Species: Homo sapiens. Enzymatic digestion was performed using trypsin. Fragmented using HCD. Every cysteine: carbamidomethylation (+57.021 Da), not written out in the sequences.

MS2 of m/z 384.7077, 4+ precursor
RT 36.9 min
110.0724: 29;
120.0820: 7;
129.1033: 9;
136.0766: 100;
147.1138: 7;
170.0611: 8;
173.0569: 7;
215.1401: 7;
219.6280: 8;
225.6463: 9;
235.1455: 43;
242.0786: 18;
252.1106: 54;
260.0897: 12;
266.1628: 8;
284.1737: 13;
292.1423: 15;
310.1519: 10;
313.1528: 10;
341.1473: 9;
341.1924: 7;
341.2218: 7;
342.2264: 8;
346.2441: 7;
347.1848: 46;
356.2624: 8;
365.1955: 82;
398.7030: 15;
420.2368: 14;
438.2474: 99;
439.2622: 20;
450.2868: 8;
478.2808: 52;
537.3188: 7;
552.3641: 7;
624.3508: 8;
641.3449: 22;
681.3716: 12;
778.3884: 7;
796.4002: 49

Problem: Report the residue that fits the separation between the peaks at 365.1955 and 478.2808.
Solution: The residue mass of leucine or isoleucine (L/I) is 113.0841, which matches the gap of 113.0853.

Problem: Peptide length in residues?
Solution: Residues: 14.

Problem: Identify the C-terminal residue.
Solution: K, that is, lysine.

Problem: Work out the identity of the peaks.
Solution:
ion	m/z
y1 +K	147.11
y2 +H	284.17
y3 +G	341.19
y4 +P	438.25
y4++	219.63
y5 +V	537.32
y6 +S	624.35
y7 +G	681.37
y8 +N(+0.98)	796.40
y8++	398.70
b2 +HN	252.11
b3 +I	365.20
b4 +I	478.28
b5 +Y	641.34
y1-H2O	129.10
y2-H2O	266.16
y4-H2O	420.24
y8-H2O	778.39
b3-H2O	347.18
a4	450.29
int. N(+0.98)G	173.06
int. N(+0.98)GS-H2O	242.08
int. N(+0.98)GS	260.09
int. PGH	292.14
int. NII	341.22
imm. H	110.07
imm. Y	136.08

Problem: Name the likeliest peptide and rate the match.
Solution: HNIIYVN(+0.98)GSVPGHK (confidence 99%)

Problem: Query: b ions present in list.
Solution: b2, b3, b4 and b5.

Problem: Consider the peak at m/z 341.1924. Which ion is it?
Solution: The peak at m/z 341.1924 belongs to y3, i.e. the last 3 residues (GHK), charge 1+.

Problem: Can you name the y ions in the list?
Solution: y1, y2, y3, y4, y5, y6, y7 and y8.